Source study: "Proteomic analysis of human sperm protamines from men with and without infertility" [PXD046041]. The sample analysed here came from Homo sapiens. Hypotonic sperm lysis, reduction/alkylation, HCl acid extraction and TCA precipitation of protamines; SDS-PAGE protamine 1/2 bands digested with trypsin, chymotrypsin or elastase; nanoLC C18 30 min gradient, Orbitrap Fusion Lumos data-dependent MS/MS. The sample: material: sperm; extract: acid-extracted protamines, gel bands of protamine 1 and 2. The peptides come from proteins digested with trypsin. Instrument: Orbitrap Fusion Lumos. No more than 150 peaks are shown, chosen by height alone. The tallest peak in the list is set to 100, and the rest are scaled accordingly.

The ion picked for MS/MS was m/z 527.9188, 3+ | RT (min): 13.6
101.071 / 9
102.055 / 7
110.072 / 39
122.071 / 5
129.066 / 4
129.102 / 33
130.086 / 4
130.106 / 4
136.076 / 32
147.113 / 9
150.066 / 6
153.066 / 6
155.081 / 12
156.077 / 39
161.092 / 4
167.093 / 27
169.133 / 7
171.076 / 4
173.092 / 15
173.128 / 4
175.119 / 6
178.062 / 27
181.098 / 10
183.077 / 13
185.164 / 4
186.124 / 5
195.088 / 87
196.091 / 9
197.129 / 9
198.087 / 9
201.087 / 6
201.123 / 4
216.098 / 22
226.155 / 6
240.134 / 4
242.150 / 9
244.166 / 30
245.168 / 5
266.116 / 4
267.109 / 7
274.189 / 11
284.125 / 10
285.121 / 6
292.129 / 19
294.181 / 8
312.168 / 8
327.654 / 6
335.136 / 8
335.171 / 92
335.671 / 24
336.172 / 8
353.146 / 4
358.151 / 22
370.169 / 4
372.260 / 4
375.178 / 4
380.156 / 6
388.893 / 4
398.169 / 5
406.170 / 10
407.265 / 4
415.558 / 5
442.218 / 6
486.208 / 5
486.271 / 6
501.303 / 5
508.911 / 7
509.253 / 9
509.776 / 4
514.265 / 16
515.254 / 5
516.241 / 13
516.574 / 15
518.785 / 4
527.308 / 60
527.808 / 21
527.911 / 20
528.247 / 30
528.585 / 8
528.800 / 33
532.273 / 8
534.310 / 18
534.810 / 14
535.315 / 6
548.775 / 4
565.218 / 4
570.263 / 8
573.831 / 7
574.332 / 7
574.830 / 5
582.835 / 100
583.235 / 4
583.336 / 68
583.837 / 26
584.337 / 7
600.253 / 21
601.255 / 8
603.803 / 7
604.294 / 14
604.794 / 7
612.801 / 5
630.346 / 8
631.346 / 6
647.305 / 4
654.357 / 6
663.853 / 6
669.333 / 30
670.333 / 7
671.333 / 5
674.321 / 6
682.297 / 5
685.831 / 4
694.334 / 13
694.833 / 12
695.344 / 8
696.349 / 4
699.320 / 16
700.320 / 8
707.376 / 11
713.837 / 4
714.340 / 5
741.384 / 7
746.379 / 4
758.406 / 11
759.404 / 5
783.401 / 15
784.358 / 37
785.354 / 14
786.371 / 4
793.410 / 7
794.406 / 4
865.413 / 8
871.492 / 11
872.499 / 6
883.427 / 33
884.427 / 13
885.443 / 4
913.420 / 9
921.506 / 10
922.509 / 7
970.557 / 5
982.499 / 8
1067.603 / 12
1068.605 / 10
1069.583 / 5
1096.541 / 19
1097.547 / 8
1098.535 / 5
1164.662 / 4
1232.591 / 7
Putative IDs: {"GHYQNVVDVREEH": "high, 99%"}
Matched intensity: 42%
Backbone bonds with an ion: 11 of 12
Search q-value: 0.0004
Protein match: Semenogelin-2 (SEMG2, Q02383)
Position in protein: 218-230
Precursor neutral mass: 1580.735 Da
Cleavage: one end was not made by the enzyme
Fragment ions: y5++ 335.171; b2 195.088; y1 156.077; H immonium 110.072; y6 784.358; y7 883.427; Y immonium 136.076; y5 669.333; a2 167.093; y5++ M+1 335.671; b3 358.151; b5 600.253; internal-YQ 292.129; y9 1096.541; internal-VREE 514.265; b6 699.320; y10-NH3++ 604.294; y11++ 694.334; y7 M+1 884.427; y11++ M+1 694.833; internal-YQN 406.170; Q immonium 101.071; b8 913.420; b2 M+1 196.091; y8 982.499; b6 M+1 700.320; y5++ M+2 336.172; b5 M+1 601.255; y7-H2O 865.413; y9 M+1 1097.547; y4 570.263; y5 M+1 670.333; y10-NH3++ M+1 604.794; y2-H2O 267.109; y10-H2O++ 603.803; E immonium 102.055; y12+++ 508.911; y2 285.121; y7++ 442.218; b4 486.208; b6-NH3 682.297; y10++ 612.801; b12++ M+1 714.340; y5 M+2 671.333; y9++ 548.775; b12++ 713.837